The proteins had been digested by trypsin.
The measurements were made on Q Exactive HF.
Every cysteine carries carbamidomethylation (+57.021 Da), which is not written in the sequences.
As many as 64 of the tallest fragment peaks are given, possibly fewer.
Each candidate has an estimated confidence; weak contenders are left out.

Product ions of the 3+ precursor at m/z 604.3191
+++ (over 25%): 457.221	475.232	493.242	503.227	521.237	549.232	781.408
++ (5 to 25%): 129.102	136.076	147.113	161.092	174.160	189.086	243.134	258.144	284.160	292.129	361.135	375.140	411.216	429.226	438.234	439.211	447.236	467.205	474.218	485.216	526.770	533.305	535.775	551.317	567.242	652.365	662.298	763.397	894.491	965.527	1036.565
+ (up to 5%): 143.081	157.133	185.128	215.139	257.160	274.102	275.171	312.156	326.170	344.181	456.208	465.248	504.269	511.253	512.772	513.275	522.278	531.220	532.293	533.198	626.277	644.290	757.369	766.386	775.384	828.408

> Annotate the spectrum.
129.102 = y1-H2O, 136.076 = immonium Y, 147.113 = y1, 161.092 = a2, 189.086 = b2, 257.160 = y2-H2O, 258.144 = y2-NH3, 274.102 = internal-SAD, 275.171 = y2, 284.160 = b3-H2O, 326.170 = internal-LET-H2O, 344.181 = internal-LET, 361.135 = internal-SSAD, 438.234 = y3, 533.305 = y4-H2O, 551.317 = y4, 644.290 = b7-H2O, 652.365 = y5, 662.298 = b7, 757.369 = b8-H2O, 763.397 = y6-H2O, 775.384 = b8, 781.408 = y6, 828.408 = b9-H2O, 894.491 = y7, 965.527 = y8, 1036.565 = y9

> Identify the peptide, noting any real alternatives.
STLSSADIAALETIYQK (99%)

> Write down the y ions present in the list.
y1, y2, y3, y4, y5, y6, y7, y8 and y9.